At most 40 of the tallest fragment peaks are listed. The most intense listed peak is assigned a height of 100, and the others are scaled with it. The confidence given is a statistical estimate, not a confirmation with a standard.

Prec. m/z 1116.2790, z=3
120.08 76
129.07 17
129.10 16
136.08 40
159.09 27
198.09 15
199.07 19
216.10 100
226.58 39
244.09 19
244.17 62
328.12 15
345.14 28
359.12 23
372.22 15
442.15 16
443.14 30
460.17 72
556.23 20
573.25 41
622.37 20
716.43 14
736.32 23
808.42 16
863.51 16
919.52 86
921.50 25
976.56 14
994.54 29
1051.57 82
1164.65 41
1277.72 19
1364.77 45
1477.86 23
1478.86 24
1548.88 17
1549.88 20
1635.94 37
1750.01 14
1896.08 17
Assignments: {"y2 +PK": 244.17, "y3 +Q": 372.22, "y5 +HL": 622.37, "y8 +GW[+15.9949]L": 994.54, "y9 +G": 1051.57, "y10 +I": 1164.65, "y11 +L": 1277.72, "y12 +S": 1364.77, "y13 +L": 1477.86, "y14 +A": 1548.88, "y15 +S": 1635.94, "y17 +FL": 1896.08, "b2 +TN": 216.10, "b3 +E": 345.14, "b4 +D": 460.17, "b5 +L": 573.25, "b6 +Y": 736.32, "y1-H2O": 129.10, "b2-H2O": 198.09, "b2-NH3": 199.07, "b3-NH3": 328.12, "b4-H2O": 442.15, "b4-NH3": 443.14, "b5-NH3": 556.23, "internal-GA": 129.07, "internal-NE": 244.09, "internal-NED": 359.12, "immonium F": 120.08, "immonium Y": 136.08, "immonium W": 159.09, "y13 13C": 1478.86, "y14 13C": 1549.88}
Peptide matches:
  TNEDLYTGALFLLFLSALSLIGGW[+15.9949]LHLQPK - 70%

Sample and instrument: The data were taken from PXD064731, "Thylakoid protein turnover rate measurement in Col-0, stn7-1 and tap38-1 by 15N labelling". Organism(s): Arabidopsis thaliana. Recorded for this sample: strain: Col-0; genotype: wild type; treatment: 15N metabolic labelling. For digestion, trypsin was used. Instrument used: Orbitrap Exploris 240. Fragmentation used: HCD.